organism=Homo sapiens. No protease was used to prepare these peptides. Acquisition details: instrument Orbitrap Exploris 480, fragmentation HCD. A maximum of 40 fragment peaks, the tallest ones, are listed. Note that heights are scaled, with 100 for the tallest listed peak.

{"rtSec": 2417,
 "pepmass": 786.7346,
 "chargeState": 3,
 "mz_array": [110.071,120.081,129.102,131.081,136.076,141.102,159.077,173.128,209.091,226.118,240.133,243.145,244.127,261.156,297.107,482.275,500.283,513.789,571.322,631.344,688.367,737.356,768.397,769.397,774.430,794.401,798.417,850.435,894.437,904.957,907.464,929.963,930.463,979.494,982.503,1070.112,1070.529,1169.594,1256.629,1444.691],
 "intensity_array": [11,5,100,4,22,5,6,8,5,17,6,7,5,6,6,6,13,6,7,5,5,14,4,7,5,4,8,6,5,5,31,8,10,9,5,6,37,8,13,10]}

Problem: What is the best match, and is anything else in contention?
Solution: GTNKVASQKGMSVYGLGRQVYD
Match probability: 0.99

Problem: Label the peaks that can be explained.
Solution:
y(2): 297.11
y(6): 737.36
y(7): 850.44
y(8): 907.46
y(9): 1070.53
y(10): 1169.59
y(11): 1256.63
y(13): 1444.69
y(16)++: 894.44
y(17)++: 929.96
y(18)++: 979.49
b(2): 159.08
b(5): 500.28
b(6): 571.32
b(5)-H2O: 482.28
b(8)-H2O: 768.40
a(2): 131.08
internal NK: 243.15
imm. Y: 136.08
y(17)++ M+1: 930.46

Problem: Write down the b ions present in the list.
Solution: b2, b5 and b6.